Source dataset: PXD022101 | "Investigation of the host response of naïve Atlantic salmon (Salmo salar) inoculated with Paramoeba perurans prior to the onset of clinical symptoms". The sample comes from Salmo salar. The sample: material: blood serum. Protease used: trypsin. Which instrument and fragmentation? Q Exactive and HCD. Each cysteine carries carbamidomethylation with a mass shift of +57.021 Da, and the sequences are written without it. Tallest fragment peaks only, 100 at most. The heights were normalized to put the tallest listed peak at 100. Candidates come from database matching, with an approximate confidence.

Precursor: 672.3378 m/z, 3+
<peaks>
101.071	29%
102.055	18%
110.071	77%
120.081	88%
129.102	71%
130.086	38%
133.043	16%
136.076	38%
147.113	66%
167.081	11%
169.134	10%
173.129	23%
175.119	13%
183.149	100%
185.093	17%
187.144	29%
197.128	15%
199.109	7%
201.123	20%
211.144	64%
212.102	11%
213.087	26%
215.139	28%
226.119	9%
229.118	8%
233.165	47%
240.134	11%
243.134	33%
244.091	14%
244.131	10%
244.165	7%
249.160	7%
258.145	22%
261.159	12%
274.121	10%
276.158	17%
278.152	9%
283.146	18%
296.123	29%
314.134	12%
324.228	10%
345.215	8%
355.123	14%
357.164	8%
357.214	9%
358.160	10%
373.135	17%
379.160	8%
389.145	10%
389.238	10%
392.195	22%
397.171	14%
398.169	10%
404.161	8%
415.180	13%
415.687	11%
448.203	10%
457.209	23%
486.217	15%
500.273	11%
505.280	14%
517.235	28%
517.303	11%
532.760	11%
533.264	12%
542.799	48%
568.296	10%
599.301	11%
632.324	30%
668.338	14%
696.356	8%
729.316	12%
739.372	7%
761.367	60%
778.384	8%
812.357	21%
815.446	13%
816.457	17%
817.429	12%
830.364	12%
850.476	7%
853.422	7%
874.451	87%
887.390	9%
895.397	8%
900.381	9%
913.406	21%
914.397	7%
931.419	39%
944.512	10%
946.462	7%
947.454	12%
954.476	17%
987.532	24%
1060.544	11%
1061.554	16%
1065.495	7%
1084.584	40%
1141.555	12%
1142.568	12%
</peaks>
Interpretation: KDLCPDTTPLLEDQIEK [0.99]
PTMs: only the fixed ones; Precursor mass error: -0.6 ppm; Observed mass: 2013.992 Da; Residues whose order the peaks leave open: K1-D2, P5-D6
Marked peaks: y7 874.451, y1-H2O 129.102, y1 147.113, y6 761.367, y9^2+ 542.799, y9 1084.584, b8 931.419, y1-NH3 130.086, y5 632.324, imm(Q) 101.071, PDT-H2O internal 296.123, b4 517.235, y8 987.532, b8-H2O^2+ 457.209, y2-H2O 258.145, b8-H2O 913.406, b7-H2O 812.357, imm(E) 102.055, EDQ internal 373.135, y2 276.158, imm(C(cam)) 133.043, LEDQ internal 486.217, EDQ-H2O internal 355.123, PDTT internal 415.180, PDT internal 314.134, b6 729.316, b7 830.364, b10 M+1 1142.568, b10 1141.555, y4-NH3 500.273, b7^2+ 415.687, y4 517.303, b2 244.131, LED internal 358.160, PLL internal 324.228, y3 389.238, PLLED internal 568.296, b2-H2O 226.119, b3 357.214, PLLEDQ internal 696.356, b8-NH3 914.397